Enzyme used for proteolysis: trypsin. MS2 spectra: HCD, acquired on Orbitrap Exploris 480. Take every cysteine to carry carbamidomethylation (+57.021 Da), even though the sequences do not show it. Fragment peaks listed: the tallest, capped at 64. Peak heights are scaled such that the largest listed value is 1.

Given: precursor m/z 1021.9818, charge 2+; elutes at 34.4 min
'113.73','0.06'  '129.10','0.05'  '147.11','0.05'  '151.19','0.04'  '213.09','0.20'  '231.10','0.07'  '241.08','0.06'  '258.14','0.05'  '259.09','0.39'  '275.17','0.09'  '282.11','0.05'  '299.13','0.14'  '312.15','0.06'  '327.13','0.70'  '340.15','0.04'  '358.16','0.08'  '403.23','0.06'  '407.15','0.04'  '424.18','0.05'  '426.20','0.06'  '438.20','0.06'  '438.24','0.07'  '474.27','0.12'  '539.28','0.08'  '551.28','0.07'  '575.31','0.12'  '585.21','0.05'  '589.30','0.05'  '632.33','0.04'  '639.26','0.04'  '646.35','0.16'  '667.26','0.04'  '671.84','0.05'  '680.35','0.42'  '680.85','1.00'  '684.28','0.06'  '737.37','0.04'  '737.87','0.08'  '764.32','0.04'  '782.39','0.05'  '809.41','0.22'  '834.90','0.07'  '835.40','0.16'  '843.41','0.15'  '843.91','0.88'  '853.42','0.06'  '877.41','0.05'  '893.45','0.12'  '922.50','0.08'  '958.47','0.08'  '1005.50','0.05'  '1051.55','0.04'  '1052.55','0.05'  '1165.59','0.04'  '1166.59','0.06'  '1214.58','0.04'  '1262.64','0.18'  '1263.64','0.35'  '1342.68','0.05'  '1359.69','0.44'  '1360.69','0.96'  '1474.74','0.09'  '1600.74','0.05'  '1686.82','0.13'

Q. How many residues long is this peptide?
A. Residues: 18.

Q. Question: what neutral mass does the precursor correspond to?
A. 2041.949 Da, where the mass equals 2 times (m/z − 1.00728).

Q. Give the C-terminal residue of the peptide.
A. The residue is lysine (K).

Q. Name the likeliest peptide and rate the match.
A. EEVPDNPPNEIYATAQQK [99%]

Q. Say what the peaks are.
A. 129.10 = y1-H2O+, 147.11 = y1+, 231.10 = a2+, 241.08 = b2-H2O+, 258.14 = y2-NH3+, 259.09 = b2+, 275.17 = y2+, 312.15 = int. VPD, 327.13 = int. PDN, 340.15 = b3-H2O+, 358.16 = b3+, 403.23 = y3+, 424.18 = int. PDNP, 426.20 = int. VPDN, 438.20 = int. PPNE, 474.27 = y4+, 551.28 = int. PPNEI, 575.31 = y5+, 646.35 = y6+, 667.26 = b6-NH3+, 680.35 = y12++, 684.28 = b6+, 737.37 = y13++, 764.32 = b7-NH3+, 809.41 = y7+, 834.90 = y15-NH3++, 843.41 = y15++, 922.50 = y8+, 1051.55 = y9+, 1052.55 = y9+ isotope, 1165.59 = y10+, 1166.59 = y10+ isotope, 1262.64 = y11+, 1359.69 = y12+

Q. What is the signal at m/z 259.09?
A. The m/z 259.09 peak is b2+, meaning the first 2 residues (EE), charge 1+.

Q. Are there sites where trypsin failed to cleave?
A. Zero missed sites.

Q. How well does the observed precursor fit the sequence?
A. Error in ppm: -5.0 (calculated m/z 1021.9869).

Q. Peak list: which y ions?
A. y1, y2, y3, y4, y5, y6, y7, y8, y9, y10, y11, y12, y13 and y15.